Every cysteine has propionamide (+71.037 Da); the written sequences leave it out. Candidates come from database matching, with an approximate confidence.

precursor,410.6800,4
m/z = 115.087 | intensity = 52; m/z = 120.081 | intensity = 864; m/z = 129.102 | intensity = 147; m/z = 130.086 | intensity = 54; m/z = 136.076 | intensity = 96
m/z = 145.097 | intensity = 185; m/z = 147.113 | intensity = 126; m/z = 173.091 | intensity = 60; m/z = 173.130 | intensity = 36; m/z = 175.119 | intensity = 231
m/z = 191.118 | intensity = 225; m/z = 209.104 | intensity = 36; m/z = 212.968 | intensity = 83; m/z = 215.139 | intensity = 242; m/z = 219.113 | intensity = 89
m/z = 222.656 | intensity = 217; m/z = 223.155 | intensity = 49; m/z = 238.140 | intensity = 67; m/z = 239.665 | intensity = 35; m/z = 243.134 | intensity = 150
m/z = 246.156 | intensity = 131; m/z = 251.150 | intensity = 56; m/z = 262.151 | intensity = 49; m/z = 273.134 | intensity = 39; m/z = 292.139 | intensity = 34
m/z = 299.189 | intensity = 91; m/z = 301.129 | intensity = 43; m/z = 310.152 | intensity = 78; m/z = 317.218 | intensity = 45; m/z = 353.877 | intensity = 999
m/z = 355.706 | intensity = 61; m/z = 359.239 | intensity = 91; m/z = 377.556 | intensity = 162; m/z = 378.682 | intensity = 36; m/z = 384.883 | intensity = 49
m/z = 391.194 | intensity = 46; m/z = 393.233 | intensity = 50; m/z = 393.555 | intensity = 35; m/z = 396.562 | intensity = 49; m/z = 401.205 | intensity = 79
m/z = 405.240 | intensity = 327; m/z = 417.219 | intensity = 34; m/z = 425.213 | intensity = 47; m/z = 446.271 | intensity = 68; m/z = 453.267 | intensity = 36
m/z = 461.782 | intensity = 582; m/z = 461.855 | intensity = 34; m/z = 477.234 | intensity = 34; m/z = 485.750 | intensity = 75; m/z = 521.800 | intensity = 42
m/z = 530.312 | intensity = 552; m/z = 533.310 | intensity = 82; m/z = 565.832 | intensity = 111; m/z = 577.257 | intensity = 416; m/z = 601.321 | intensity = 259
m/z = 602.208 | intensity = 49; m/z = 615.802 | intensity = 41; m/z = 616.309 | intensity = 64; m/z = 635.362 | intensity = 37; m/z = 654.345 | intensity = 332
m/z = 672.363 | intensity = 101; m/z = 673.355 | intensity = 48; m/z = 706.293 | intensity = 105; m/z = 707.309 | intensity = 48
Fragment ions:
mz,ion
175.12,y1
246.16,y2
136.08,imm Y
359.24,y3
533.31,y5
485.75,y8++
446.27,y4
615.80,y10++
417.22,y7++
477.23,y8-NH3++
Possible sequences:
1. M[Oxidation]DM[Oxidation]PYHYHSSLAR, very likely
Modifications: oxidation on M1 and oxidation on M3 | Theoretical neutral mass: 1638.6919 Da | Precursor error: -0.6 ppm | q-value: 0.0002 | Protein: Alpha-N-acetylgalactosaminidase (NAGA, Q58DH9)

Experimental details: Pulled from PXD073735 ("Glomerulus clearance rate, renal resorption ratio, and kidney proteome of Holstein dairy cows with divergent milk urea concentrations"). The sample analysed here came from Bos taurus. The sample: strain: German Holstein; material: kidney cortex and medulla; medium: total mixed ration, 15% crude protein. The proteins underwent trypsin digestion. Mass spectrometer used: Q Exactive HF.